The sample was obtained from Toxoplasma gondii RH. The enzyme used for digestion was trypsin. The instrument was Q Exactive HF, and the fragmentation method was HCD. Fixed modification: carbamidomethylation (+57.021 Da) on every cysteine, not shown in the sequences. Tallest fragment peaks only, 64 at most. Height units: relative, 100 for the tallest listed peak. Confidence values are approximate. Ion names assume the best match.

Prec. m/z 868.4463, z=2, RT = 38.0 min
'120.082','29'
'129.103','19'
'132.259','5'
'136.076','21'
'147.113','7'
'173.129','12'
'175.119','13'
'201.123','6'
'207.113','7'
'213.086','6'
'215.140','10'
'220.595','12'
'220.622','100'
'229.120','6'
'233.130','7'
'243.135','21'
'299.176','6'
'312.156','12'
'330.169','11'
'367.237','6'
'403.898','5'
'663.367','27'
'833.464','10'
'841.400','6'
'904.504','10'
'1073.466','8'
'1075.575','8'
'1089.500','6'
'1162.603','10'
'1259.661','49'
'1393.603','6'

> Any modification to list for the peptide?
No modification to report.

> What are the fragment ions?
175.119 (y1), 663.367 (y5), 904.504 (y8), 1075.575 (y10), 1162.603 (y11), 1259.661 (y12), 243.135 (b2), 330.169 (b3), 312.156 (b3-H2O), 215.140 (a2), 120.082 (imm(F))

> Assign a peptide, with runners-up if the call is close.
LESFPSGNAGIPMIFR (confidence 99%)

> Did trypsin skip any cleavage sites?
Count: 0.

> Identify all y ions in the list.
y1, y5, y8, y10, y11 and y12.

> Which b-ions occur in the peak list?
b2 and b3.